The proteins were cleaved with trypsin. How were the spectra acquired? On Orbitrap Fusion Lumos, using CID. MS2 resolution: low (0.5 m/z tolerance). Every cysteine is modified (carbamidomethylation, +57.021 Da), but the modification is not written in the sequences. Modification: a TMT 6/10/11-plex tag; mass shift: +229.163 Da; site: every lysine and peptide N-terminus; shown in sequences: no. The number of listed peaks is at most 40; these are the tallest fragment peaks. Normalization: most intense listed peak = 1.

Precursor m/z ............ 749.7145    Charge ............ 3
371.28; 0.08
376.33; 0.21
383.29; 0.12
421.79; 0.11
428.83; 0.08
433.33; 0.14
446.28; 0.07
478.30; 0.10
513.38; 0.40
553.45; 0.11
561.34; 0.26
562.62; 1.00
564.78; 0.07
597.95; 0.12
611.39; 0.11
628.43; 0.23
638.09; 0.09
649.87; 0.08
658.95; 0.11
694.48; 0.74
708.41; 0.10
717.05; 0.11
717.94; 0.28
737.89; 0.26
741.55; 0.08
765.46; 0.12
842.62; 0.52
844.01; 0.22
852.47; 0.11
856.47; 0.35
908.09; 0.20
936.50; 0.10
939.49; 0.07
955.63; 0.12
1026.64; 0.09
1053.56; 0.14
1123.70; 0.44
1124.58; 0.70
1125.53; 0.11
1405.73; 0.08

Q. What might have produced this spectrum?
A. TDDFGSSNAPAVDLDHK
Conf.: secure

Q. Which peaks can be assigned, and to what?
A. y8++ = 562.62 | b9+ = 1124.58 | y8+ = 1123.70 | y2+ = 513.38 | y5+ = 856.47 | b3+ = 561.34 | y3+ = 628.43 | y14++ = 844.01 | y1+ = 376.33 | b8+ = 1053.56 | b5++ = 383.29 | b5+ = 765.46 | y6+ = 955.63 | y9++ = 597.95 | y8-H2O++ = 553.45 | b6+ = 852.47 | b9+ 13C = 1125.53 | b10++ or y3-NH3+ = 611.39 | b16++ = 936.50 | y6++ = 478.30 | b4+ = 708.41 | b11-H2O++ = 638.09 | y7+ = 1026.64 | y4+ = 741.55 | y5++ = 428.83 | y4++ = 371.28 | b2+ = 446.28 | b7+ = 939.49